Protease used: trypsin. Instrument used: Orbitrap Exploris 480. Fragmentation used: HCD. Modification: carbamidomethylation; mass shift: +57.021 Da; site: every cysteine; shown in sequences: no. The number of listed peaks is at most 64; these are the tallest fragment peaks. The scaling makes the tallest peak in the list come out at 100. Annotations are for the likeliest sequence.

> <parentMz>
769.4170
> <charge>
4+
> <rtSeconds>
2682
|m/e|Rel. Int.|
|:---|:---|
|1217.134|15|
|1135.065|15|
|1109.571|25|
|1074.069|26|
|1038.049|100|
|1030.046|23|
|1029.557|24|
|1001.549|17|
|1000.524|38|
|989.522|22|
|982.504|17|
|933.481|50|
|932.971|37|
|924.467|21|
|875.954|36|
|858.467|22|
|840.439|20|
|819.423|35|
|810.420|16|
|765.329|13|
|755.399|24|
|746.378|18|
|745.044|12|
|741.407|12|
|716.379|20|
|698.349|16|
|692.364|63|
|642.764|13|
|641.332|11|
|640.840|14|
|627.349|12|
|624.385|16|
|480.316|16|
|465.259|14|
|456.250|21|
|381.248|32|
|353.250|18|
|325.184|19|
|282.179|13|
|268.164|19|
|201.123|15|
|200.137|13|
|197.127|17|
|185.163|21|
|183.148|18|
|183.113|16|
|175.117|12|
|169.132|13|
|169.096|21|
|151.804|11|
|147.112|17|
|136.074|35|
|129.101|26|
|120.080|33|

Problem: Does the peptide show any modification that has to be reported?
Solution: None to report.

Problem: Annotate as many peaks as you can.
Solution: {"147.112": "y1 +K", "624.385": "y5", "640.840": "y10^2", "698.349": "y11^2 +D", "819.423": "y13^2 +EL", "875.954": "y14^2 +I", "932.971": "y15^2 +N", "989.522": "y16^2 +L", "1038.049": "y17^2 +P", "692.364": "y17^3", "197.127": "b2 +VP", "268.164": "b3 +A", "381.248": "b4 +I", "480.316": "b5 +V", "858.467": "b9", "1000.524": "b11 +AA", "129.101": "y1-18", "200.137": "y3-17^2", "746.378": "y12-17^2", "810.420": "y13-18^2", "924.467": "y15-17^2", "1217.134": "b23-18^2", "169.132": "a2", "353.250": "a4", "169.096": "int. PA", "282.179": "int. PAI", "325.184": "int. PLN", "136.074": "imm Y", "933.481": "y15^2+i"}

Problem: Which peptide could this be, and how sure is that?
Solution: VPAIVYGGTAAPLNIELDHNEIYHALRK
Chance of being right: 0.98